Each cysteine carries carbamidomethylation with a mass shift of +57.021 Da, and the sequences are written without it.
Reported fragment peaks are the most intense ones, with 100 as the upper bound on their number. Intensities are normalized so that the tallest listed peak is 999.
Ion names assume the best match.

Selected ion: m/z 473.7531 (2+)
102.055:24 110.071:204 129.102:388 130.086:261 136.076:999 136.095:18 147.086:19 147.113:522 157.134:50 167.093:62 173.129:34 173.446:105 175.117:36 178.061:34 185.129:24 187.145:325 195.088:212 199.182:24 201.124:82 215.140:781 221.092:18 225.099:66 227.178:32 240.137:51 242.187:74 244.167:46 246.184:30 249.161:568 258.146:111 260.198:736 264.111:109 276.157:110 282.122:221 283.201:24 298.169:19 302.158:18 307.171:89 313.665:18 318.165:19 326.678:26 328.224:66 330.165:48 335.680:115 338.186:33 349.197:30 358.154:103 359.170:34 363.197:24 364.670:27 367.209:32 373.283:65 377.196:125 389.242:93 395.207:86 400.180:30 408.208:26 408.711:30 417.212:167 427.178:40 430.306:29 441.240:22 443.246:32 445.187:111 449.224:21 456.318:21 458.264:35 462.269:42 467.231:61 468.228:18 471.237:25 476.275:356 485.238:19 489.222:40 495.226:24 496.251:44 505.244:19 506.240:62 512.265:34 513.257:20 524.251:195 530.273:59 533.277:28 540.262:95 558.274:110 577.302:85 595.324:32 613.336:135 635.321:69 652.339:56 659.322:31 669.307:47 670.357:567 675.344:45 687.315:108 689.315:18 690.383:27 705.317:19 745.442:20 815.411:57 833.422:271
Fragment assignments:
| m/z | ion |
|---|---|
| 147.113 | y1 +K |
| 276.157 | y2 +E |
| 389.242 | y3 +L |
| 476.275 | y4 +S |
| 613.336 | y5 +H |
| 307.171 | y5++ |
| 670.357 | y6 +G |
| 335.680 | y6++ |
| 833.422 | y7 +Y |
| 417.212 | y7++ |
| 471.237 | b4 |
| 558.274 | b5 +S |
| 129.102 | y1-H2O |
| 130.086 | y1-NH3 |
| 258.146 | y2-H2O |
| 458.264 | y4-H2O |
| 595.324 | y5-H2O |
| 298.169 | y5-H2O++ |
| 652.339 | y6-H2O |
| 326.678 | y6-H2O++ |
| 815.411 | y7-H2O |
| 408.208 | y7-H2O++ |
| 540.262 | b5-H2O |
| 249.161 | a2 |
| 443.246 | a4 |
| 530.273 | a5 |
| 167.093 | internal GH-CO |
| 173.129 | internal SL-CO |
| 195.088 | internal GH |
| 201.124 | internal SL |
| 221.092 | internal YG |
| 225.099 | internal HS |
| 264.111 | internal GHS-H2O |
| 282.122 | internal GHS |
| 330.165 | internal SLE |
| 338.186 | internal HSL |
| 358.154 | internal YGH |
| 395.207 | internal GHSL |
| 445.187 | internal YGHS |
| 467.231 | internal HSLE |
| 102.055 | Imm-E |
| 110.071 | Imm-H |
| 136.076 | Imm-Y |
Putative peptide: LYGHSLEK
How sure: 0.99
Share of listed intensity explained: 63%; Cleavages seen: 7 of 7; Taxon: Fusobacterium nucleatum; Order taken from the database: none

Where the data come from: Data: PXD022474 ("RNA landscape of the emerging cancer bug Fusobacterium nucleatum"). The biological material was derived from Fusobacterium nucleatum subsp. nucleatum ATCC 23726. Sample conditions: strain: ATCC 23726. Proteins were digested with trypsin. Acquisition details: instrument Orbitrap Fusion, fragmentation HCD.